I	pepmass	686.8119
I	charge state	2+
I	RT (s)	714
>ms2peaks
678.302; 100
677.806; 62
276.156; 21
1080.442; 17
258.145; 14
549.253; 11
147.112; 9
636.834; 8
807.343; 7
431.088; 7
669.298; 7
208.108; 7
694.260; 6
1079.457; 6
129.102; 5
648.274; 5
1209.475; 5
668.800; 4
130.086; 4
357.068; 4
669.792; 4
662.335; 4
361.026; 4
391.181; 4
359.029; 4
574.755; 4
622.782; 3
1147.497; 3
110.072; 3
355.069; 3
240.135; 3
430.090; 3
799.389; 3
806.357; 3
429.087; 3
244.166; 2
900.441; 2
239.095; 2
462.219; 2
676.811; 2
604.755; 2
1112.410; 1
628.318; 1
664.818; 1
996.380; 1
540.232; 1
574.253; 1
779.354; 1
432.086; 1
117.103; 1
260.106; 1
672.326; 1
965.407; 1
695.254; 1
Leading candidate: QPSC(cam)THISADEK (99%)
Modifications: carbamidomethylation on C4
Molecular formula: C55H89N17O22S
Monoisotopic mass: 1371.6089 Da
Precursor error: +0.3 ppm
Matched intensity: 80%
Backbone bonds with an ion: 10 of 11
From protein: MAX gene-associated protein (MGA, Q8IWI9)
Protein's organism: Homo sapiens
Neutral mass: 1371.609 Da
Identified fragments:
y1	147.112
y2	276.156
y3	391.181
y4	462.219
y5	549.253
y6	662.335
y7	799.389
y8	900.441
y10	1147.497
y10²⁺	574.253
y11²⁺	622.782
y1-H2O	129.102
y1-NH3	130.086
y2-H2O	258.145
b2-H2O	208.108
b6-NH3	694.260
b7-H2O	806.357
b7-NH3	807.343
b9-NH3	965.407
b10-H2O	1079.457
b10-NH3	1080.442
b10-H2O²⁺	540.232
b11-NH3	1209.475
b11-H2O²⁺	604.755
p-H2O²⁺	677.806
p-NH3²⁺	678.302
immonium H	110.072

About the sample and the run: The sample was prepared from Homo sapiens. Conditions of this sample: strain: U2OS; treatment: hydroxyurea; time: 2 h; extract: His10-SUMO-2 conjugate purification (denaturing). Proteins were digested with trypsin. MS/MS fragmentation: HCD.